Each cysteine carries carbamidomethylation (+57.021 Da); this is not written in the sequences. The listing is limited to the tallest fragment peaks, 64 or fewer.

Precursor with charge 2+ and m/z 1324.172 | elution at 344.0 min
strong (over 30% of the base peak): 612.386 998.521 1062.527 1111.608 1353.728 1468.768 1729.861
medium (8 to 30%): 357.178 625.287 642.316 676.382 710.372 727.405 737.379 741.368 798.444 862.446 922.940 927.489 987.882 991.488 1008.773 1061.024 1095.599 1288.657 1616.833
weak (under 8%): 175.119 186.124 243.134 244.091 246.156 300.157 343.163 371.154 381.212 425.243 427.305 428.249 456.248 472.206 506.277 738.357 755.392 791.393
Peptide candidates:
1. IENVEGLVNFDEILAEADGIM[Oxidation]IAR	confident, 99%
Modified residues: oxidation on M21
Formula: C115H187N29O40S
Intensity explained: 57%
Taxon: Toxoplasma gondii
Precursor neutral mass: 2646.329 Da
Peak annotations: 175.119 y1; 243.134 b2; 244.091 internal-ADG; 246.156 y2; 300.157 internal-EGL; 343.163 internal-ENV; 357.178 b3; 428.249 a4; 456.248 b4; 472.206 internal-ENVE; 506.277 y4; 612.386 y6-CH4SO; 625.287 b6-NH3; 642.316 b6; 676.382 y6; 727.405 y7-CH4SO; 737.379 b7-H2O; 755.392 b7; 798.444 y8-CH4SO; 862.446 y8; 927.489 y9-CH4SO; 991.488 y9; 998.521 y10-CH4SO; 1062.527 y10; 1111.608 y11-CH4SO; 1468.768 y14-CH4SO

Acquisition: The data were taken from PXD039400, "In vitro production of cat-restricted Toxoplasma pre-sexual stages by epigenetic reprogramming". Species listed for the study: Homo sapiens and Toxoplasma gondii RH. Experimental condition: strain: RH AP2XII-1 mAID / AP2XI-2 mAID; material: infected human foreskin fibroblast cells; genotype: AP2XII-1 and AP2XI-2 conditional double knockdown (auxin-inducible degron); treatment: indole-3-acetic acid (AP2 depletion); time: 48 h; medium: DMEM with 10% fetal bovine serum. Enzymatic digestion was performed using trypsin. The instrument was Q Exactive HF.